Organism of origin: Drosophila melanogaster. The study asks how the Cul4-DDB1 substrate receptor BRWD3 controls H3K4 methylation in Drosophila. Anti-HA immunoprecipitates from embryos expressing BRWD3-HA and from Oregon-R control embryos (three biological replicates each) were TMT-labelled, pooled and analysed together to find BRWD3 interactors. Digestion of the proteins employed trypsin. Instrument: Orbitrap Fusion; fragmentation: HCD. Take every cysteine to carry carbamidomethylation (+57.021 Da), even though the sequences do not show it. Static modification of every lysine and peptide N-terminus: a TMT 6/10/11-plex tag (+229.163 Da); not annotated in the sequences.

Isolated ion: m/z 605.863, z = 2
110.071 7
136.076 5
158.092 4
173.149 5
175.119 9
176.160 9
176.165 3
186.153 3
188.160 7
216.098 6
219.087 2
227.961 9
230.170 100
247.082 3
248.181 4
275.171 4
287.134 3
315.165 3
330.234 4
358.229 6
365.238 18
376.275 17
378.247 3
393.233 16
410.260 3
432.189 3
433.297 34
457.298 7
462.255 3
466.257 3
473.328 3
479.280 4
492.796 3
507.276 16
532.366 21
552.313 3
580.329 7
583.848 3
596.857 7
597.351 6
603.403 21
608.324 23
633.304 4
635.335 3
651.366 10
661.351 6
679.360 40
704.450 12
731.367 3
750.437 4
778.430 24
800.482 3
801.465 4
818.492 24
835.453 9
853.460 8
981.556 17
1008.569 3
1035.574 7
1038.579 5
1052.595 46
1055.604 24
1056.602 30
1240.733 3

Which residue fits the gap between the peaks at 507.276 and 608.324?
That is a gap of 101.048, so it matches threonine (T) (residue mass 101.048).

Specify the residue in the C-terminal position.
Lysine, written K.

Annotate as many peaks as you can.
y1 +K (376.275), y2 +G (433.297), y3 +V (532.366), y4 +A (603.403), y5 +T (704.450), y6 +N (818.492), b1 +Y (393.233), b2 +N (507.276), b3 +T (608.324), b4 +A (679.360), b5 +V (778.430), b6 +G (835.453), y6-H2O (800.482), y6-NH3 (801.465), b4-H2O (661.351), a1 (365.238), a2 (479.280), a3 (580.329), a4 (651.366), a5 (750.437), p-H2O++ (596.857), p-NH3++ (597.351), int NT (216.098), int NTA (287.134), imm. Y (136.076), intact tag (230.170)

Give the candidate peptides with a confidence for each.
YNTAVGK [very high]

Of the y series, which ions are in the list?
y1, y2, y3, y4, y5 and y6.

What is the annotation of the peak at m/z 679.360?
It is b4 at m/z 679.360: the first 4 residues (YNTA), charge 1+.